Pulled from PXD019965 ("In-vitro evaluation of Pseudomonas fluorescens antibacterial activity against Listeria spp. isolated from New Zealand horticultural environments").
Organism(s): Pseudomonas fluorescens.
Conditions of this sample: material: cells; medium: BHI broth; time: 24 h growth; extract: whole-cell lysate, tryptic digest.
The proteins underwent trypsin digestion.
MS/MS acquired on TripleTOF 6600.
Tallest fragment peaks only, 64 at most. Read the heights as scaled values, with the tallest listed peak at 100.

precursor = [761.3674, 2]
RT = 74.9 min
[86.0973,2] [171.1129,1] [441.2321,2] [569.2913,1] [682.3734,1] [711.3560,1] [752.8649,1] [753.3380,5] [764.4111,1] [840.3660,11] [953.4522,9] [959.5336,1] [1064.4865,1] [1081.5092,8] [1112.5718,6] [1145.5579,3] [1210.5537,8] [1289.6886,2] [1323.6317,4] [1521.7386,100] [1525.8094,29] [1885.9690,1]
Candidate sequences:
1) TPLEQLSGENFMR, fair, 70%
2) TPIEQLSGENFMR, speculative, 30%
These differ only by I and L, which have the same mass.
Fragment ions, assuming the first:
y6 753.3380
y7 +S 840.3660
y8 +L 953.4522
y9 +Q 1081.5092
y10 +E 1210.5537
y11 +L 1323.6317
b4 441.2321
b5 +Q 569.2913
b6 +L 682.3734
y9-17 1064.4865
a2 171.1129
prec-17^2+ 752.8649
prec 1521.7386
imm L/I 86.0973